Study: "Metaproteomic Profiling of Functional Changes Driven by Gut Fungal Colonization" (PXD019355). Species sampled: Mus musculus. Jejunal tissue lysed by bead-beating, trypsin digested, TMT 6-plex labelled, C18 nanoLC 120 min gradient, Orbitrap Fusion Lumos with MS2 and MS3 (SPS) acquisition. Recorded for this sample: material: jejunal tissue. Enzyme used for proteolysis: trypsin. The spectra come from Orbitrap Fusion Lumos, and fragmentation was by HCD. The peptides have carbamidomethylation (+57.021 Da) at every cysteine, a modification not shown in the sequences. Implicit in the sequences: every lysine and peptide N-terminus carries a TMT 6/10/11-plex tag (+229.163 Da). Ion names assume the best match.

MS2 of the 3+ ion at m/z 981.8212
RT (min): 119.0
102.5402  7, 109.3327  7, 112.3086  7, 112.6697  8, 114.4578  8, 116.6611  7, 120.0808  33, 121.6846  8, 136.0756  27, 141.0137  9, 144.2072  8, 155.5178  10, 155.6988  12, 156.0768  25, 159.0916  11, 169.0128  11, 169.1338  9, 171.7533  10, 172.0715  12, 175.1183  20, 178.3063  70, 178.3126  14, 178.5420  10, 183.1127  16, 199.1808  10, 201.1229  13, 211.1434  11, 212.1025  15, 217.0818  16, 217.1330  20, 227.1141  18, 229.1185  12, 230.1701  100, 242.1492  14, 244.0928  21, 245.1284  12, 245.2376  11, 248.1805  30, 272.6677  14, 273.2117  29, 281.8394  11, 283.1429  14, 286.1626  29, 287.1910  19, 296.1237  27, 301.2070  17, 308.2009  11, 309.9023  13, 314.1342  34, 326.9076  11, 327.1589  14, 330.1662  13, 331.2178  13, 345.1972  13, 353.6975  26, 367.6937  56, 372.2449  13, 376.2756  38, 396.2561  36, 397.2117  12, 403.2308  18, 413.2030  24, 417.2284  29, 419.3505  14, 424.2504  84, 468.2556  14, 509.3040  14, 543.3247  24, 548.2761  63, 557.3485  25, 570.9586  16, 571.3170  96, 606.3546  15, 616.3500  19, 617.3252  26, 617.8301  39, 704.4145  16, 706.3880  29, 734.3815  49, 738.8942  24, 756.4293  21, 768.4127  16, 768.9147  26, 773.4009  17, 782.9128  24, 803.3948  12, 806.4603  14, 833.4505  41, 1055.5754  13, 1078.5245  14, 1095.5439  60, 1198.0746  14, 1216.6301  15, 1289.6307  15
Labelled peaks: y1 = 156.0768; y2 = 227.1141; y4 = 468.2556; b1 = 287.1910; b2 = 424.2504; b3 = 571.3170; b3 2+ = 286.1626; b4 = 734.3815; b4 2+ = 367.6937; b5 = 833.4505; b5 2+ = 417.2284; b7 = 1095.5439; b7 2+ = 548.2761; a2 = 396.2561; a3 = 543.3247; a4 = 706.3880; int. PSE-H2O = 296.1237; int. PSE = 314.1342; int. SEI = 330.1662; F immonium = 120.0808; Y immonium = 136.0756; tag ion = 230.1701
Interpretation: GHFYVFDVLDQDGNIVNPSEIQAH (strong)
Mods: only the fixed ones | Chemical formula: C130[13C]4H196N33[15N]O41 | Theoretical neutral mass: 2942.4402 Da | Share of listed intensity explained: 44% | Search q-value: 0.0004 | Protein match: Carnitine O-palmitoyltransferase 2, mitochondrial (Cpt2, P52825) | Location: 249-272 | Species: Mus musculus | Termini: one end was not made by the enzyme | Residues whose order the peaks leave open: F6-D7, V8-E20, I21-Q22